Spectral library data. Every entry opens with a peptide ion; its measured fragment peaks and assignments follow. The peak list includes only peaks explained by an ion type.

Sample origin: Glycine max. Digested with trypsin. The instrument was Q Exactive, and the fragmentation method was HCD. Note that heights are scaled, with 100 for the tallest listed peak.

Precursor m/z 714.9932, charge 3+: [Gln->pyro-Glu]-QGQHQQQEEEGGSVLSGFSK
#1 '187.0708' '8' [internal-EG]
#2 '216.1344' '8' [y2-H2O]
#3 '234.1443' '15' [y2]
#4 '241.0816' '63' [internal-EE-H2O]
#5 '259.0921' '32' [internal-EE]
#6 '266.1244' '9' [internal-QH]
#7 '409.6759' '8' [b7(2+)]
#8 '434.1771' '13' [b4]
#9 '438.2341' '46' [y4]
#10 '474.2003' '12' [b8(2+)]
#11 '525.2665' '94' [y5]
#12 '562.2361' '50' [b5]
#13 '623.2401' '10' [b11-NH3(2+)]
#14 '638.3488' '100' [y6]
#15 '690.2949' '81' [b6]
#16 '737.4171' '17' [y7]
#17 '818.3521' '80' [b7]
#18 '824.4493' '28' [y8]
#19 '881.4699' '17' [y9]
#20 '938.4914' '75' [y10]
#21 '947.3941' '74' [b8]
#22 '1067.5347' '15' [y11]
#23 '1076.4375' '28' [b9]
#24 '1388.5460' '29' [b13-H2O]
Certainty: secure, 99%